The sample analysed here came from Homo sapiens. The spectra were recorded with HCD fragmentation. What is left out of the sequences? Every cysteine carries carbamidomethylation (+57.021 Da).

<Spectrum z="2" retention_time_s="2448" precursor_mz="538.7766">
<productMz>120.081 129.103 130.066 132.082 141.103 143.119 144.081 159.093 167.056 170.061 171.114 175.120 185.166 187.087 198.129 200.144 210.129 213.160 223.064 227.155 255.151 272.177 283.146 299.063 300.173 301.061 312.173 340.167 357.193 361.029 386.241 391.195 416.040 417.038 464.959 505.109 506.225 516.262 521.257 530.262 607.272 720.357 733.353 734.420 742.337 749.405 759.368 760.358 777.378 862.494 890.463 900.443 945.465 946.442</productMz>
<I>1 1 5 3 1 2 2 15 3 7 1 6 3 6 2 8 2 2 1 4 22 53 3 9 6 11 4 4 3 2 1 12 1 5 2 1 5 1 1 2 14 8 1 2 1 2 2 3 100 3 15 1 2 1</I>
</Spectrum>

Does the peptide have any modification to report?
The answer is no.

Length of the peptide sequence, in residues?
9 residues.

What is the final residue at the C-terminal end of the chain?
Arginine, i.e. R.

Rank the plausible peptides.
  WIGLTDSER, probability 0.99

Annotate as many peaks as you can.
143.119 internal-IG-CO, 159.093 imm. W, 171.114 internal-IG, 175.120 y_1, 272.177 a_2, 300.173 b_2, 357.193 b_3, 391.195 y_3, 506.225 y_4, 530.262 parent-NH3++, 607.272 y_5, 720.357 y_6, 759.368 y_7-H2O, 760.358 y_7-NH3, 777.378 y_7, 890.463 y_8

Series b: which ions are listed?
b2 and b3.

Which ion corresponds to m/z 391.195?
Peak at m/z 391.195, assigned y_3: the last 3 residues (SER), charge 1+.

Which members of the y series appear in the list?
y1, y3, y4, y5, y6, y7 and y8.

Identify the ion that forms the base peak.
It is y_7 at m/z 777.378: the last 7 residues (GLTDSER), charge 1+.